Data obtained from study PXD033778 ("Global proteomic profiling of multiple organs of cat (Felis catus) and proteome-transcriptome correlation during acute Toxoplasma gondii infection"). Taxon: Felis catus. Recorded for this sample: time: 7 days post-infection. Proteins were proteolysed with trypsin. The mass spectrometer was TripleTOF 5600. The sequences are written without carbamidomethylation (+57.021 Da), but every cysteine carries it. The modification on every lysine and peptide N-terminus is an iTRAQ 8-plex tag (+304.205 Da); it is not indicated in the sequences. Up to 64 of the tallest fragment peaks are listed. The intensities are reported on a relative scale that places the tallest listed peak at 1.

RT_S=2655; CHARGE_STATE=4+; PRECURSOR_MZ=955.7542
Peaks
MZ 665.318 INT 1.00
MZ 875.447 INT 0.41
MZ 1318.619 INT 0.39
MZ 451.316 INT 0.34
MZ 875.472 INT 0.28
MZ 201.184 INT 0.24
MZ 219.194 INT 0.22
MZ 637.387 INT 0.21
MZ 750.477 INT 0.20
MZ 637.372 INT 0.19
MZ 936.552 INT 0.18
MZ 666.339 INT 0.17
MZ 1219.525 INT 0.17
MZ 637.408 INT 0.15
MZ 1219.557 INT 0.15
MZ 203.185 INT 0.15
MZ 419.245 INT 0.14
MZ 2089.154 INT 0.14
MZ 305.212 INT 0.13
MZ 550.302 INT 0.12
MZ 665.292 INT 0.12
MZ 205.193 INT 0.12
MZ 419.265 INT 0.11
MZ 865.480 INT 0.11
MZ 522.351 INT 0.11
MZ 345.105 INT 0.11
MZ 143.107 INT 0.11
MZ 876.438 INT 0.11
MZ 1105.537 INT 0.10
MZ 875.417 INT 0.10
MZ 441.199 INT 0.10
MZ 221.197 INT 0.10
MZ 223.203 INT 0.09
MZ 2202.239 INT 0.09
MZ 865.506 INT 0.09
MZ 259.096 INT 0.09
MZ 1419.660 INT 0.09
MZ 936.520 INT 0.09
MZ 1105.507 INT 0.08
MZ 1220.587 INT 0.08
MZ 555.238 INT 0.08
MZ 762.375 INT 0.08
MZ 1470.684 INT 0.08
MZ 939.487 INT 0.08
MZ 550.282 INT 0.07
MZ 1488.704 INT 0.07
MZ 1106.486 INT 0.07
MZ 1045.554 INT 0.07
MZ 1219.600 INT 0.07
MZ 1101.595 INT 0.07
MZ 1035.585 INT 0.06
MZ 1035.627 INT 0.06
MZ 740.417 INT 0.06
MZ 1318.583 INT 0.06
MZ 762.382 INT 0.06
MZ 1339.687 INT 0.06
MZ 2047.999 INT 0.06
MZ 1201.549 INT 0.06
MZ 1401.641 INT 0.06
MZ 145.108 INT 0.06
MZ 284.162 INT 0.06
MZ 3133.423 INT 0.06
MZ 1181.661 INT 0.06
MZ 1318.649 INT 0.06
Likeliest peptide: NMDPLNDNVTSLLNASSDKFVADLWK - good
Chemical formula: C148[13C]21H271N42[15N]3O52S
Intensity explained: 36%
Protein match: Myosin heavy chain 11 (MYH11, A0ABI7XLU1)
Protein positions: 602-627
Protein's organism: Felis catus
Residues the ladder does not order: N1-M2, N6-L12, N14-F20
Assignments:
y1+	451.316
y2+	637.387
y3+	750.477
y4+	865.506
y5+	936.552
y6+	1035.627
y13+	2089.154
y14+	2202.239
b2+	550.302
b3+	665.318
b4+	762.375
b5+	875.472
b8-NH3+	1201.549
b10-NH3+	1401.641
b11-NH3+	1488.704
whole tag	305.212